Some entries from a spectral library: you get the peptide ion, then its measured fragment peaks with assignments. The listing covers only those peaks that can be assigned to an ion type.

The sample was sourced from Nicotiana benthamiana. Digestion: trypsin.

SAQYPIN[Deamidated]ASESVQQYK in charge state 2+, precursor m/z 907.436
BEGIN PEAKS
287.134 ... 827 b3
432.195 ... 160 b4-H2O
433.168 ... 128 b4-NH3
438.237 ... 153 y3
450.199 ... 873 b4
547.249 ... 336 b5
566.290 ... 297 y4
660.345 ... 112 b6
682.837 ... 961 y12²⁺
735.356 ... 124 y6-NH3
752.396 ... 547 y6
764.365 ... 231 y13²⁺
819.394 ... 124 y14-H2O²⁺
846.395 ... 486 b8
881.441 ... 141 y7
933.435 ... 125 b9
968.473 ... 362 y8
1154.542 ... 432 y10
1364.663 ... 999 y12
END PEAKS
How sure: very likely

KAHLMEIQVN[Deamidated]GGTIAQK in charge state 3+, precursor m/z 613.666
BEGIN PEAKS
337.195 ... 103 b3
346.208 ... 76 y3
371.189 ... 64 internal-EIQ
412.224 ... 102 b7²⁺
444.745 ... 266 y9²⁺
560.334 ... 60 y5
581.323 ... 138 b5
583.310 ... 120 b10²⁺
617.360 ... 249 y6
674.376 ... 233 y7
710.369 ... 181 b6
782.911 ... 132 b15²⁺
789.409 ... 999 y8
823.445 ... 165 b7
888.474 ... 559 y9
933.512 ... 64 b8-H2O
951.509 ... 380 b8
1050.574 ... 67 b9
1838.987 ... 438 precursor
END PEAKS
How sure: near certain